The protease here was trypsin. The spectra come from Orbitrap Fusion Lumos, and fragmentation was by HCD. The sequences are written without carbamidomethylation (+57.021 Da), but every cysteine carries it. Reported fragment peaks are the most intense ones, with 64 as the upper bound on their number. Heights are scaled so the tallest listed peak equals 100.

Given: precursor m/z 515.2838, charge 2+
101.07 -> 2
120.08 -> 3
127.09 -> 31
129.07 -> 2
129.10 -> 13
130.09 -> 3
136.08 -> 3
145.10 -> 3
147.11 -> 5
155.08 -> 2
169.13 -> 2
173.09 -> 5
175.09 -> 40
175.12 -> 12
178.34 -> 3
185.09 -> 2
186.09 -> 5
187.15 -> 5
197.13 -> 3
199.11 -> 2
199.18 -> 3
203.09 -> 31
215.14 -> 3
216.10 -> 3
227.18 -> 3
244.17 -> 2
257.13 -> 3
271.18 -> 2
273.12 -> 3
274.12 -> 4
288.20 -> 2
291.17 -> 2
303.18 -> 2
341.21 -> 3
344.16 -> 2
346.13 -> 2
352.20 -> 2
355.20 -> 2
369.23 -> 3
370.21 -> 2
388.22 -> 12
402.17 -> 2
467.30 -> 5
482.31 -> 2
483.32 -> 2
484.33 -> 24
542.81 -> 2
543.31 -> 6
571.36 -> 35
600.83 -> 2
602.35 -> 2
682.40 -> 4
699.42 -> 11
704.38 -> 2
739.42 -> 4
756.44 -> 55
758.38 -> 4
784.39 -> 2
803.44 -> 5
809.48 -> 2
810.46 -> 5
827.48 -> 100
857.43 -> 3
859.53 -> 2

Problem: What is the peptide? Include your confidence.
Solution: AMAGQSPVLR
Probability correct: 0.99

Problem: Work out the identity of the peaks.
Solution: immonium Q = 101.07; internal-AG = 129.07; internal-PV-28 = 169.13; a2 = 175.09; y1 = 175.12; internal-SP = 185.09; internal-GQ = 186.09; internal-PV = 197.13; b2 = 203.09; internal-QS = 216.10; internal-AGQ = 257.13; y2-17 = 271.18; internal-GQS = 273.12; b3 = 274.12; y2 = 288.20; y6-18^2 = 341.21; internal-AGQS = 344.16; y7-17^2 = 370.21; y4-17 = 467.30; y4 = 484.33; y5 = 571.36; y6-17 = 682.40; y6 = 699.42; y7-17 = 739.42; y7 = 756.44; y8-18 = 809.48; y8-17 = 810.46; y8 = 827.48

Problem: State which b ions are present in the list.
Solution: b2 and b3.